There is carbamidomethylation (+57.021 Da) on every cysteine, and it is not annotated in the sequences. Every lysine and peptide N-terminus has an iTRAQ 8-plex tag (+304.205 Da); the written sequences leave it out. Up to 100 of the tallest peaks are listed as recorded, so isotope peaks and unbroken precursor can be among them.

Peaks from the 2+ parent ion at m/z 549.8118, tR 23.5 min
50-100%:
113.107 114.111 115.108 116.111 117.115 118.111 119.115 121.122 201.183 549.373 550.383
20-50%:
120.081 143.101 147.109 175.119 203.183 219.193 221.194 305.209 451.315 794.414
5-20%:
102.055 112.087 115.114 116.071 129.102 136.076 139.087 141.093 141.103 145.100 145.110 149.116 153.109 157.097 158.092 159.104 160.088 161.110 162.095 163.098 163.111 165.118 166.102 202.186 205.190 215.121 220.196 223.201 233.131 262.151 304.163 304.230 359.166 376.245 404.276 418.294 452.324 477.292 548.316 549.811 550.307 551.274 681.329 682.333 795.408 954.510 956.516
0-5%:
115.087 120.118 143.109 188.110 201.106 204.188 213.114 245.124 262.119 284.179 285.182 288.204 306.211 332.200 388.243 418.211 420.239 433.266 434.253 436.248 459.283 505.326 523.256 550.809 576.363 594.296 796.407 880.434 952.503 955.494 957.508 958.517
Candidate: LSAFNSR - 90%
Mods: only the fixed ones
Matched intensity: 48%
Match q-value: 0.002
Observed mass: 1097.609 Da
Order not fixed by the main ion series: F4-N5
Assignments:
112.087  R-NH3 immonium
113.107  tag reporter
114.111  tag reporter
115.108  tag reporter
115.114  tag reporter
116.111  tag reporter
117.115  tag reporter
118.111  tag reporter
119.115  tag reporter
120.118  tag reporter
121.122  tag reporter
158.092  y1-NH3
175.119  y1
245.124  y2-NH3
262.151  y2
305.209  intact tag
306.211  intact tag 13C
359.166  y3-NH3
418.294  b1
505.326  b2
523.256  y4
549.811  parent++
576.363  b3
594.296  y5
681.329  y6
682.333  y6 13C

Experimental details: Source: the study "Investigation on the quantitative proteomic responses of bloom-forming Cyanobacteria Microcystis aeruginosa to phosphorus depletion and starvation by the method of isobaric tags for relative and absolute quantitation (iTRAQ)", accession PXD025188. Sample species: Microcystis aeruginosa. Sample conditions: strain: FACHB-905; material: cells; medium: BG-11 with varied phosphorus; time: 7 days; mixed conditions: phosphorus 5.4 mg/L (2 replicates), 0.054 mg/L (3 replicates), 0 mg/L (3 replicates); fraction: SCX fraction 7. Peptides were generated by digestion with trypsin. Tandem mass spectra were obtained on Q Exactive HF by means of HCD fragmentation.